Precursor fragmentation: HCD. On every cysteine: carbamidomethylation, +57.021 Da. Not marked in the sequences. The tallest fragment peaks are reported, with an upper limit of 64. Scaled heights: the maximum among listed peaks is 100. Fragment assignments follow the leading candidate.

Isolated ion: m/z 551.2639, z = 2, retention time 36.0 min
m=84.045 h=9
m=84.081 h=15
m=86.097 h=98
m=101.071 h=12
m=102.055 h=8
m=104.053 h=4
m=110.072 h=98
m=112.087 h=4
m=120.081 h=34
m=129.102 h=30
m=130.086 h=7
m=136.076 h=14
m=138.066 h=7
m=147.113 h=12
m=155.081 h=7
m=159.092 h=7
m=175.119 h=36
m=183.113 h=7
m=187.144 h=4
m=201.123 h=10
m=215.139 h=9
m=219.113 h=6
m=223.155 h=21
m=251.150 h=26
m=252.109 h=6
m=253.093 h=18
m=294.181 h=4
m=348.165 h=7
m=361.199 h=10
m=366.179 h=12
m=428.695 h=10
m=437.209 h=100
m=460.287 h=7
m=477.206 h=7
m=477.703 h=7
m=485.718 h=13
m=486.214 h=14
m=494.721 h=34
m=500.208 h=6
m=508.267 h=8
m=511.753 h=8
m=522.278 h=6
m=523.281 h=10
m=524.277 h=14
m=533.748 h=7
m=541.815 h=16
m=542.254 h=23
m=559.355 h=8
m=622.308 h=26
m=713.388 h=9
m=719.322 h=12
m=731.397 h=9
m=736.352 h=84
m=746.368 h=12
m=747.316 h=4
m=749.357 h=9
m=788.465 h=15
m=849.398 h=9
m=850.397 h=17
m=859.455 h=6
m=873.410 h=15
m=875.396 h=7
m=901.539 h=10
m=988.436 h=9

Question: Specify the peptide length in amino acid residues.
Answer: 8 residues.

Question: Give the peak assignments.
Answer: 175.119: y1; 361.199: y2; 508.267: y3; 622.308: y4; 736.352: y5; 873.410: y6; 437.209: y6^2; 988.436: y7; 494.721: y7^2; 366.179: b3; 719.322: y5-NH3; 428.695: y6-NH3^2; 485.718: y7-H2O^2; 486.214: y7-NH3^2; 348.165: b3-H2O; 201.123: a2; 542.254: p-H2O^2; 252.109: HN internal; 253.093: DH internal; 86.097: immonium L/I; 110.072: immonium H; 112.087: immonium R-NH3; 120.081: immonium F; 159.092: immonium W

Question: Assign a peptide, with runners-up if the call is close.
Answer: LDHNNFWR, near certain

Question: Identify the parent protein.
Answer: Amine oxidase [flavin-containing] B (MAOB, P27338), residues 113 to 120.

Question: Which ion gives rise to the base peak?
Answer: m/z 437.209 is assigned as y6^2, that is, the last 6 residues (HNNFWR), charge 2+.